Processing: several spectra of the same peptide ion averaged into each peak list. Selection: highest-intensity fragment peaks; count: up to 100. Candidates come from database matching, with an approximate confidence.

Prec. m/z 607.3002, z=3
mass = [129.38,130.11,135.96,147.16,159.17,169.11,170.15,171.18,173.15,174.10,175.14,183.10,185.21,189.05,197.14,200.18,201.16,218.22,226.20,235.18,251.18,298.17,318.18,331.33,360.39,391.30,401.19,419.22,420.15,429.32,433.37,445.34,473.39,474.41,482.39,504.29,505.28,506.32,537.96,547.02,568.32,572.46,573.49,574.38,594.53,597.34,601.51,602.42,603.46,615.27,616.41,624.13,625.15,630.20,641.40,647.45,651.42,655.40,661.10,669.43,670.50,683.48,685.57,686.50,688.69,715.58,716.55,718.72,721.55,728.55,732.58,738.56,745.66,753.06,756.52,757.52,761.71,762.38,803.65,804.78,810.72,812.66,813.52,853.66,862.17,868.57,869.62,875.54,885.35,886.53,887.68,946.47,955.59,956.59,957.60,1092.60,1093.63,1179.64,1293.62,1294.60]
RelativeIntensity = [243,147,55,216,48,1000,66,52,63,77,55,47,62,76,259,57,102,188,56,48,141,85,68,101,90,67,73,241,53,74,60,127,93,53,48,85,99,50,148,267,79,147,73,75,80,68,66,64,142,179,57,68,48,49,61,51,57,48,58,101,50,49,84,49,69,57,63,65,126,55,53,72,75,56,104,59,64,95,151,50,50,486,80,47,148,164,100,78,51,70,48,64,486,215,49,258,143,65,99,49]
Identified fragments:
147.16: y1 +K
218.22: y2 +A
331.33: y3 +L
445.34: y4 +N
574.38: y5 +E
721.55: y6 +F
868.57: y7 +F
955.59: y8 +S
1092.60: y9 +H
547.02: y9 2+
603.46: y10 2+ +I
812.66: y14 2+
862.17: y15 2+ +V
197.14: b2 +PV
298.17: b3 +T
615.27: b6 +SDD
728.55: b7 +I
433.37: b8 2+ +H
130.11: y1-NH3
200.18: y2-H2O
201.16: y2-NH3
537.96: y9-H2O 2+
594.53: y10-H2O 2+
803.65: y14-H2O 2+
597.34: b6-H2O
169.11: a2
616.41: b6 isotope
869.62: y7 isotope
956.59: y8 isotope
1093.63: y9 isotope
Suggested sequence: PVTSDDIHSFFENLAK
How sure: very strong
Modifications: none

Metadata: Sample: Zea mays. Dissociation method: HCD. MS2 resolution: low (0.5 m/z tolerance).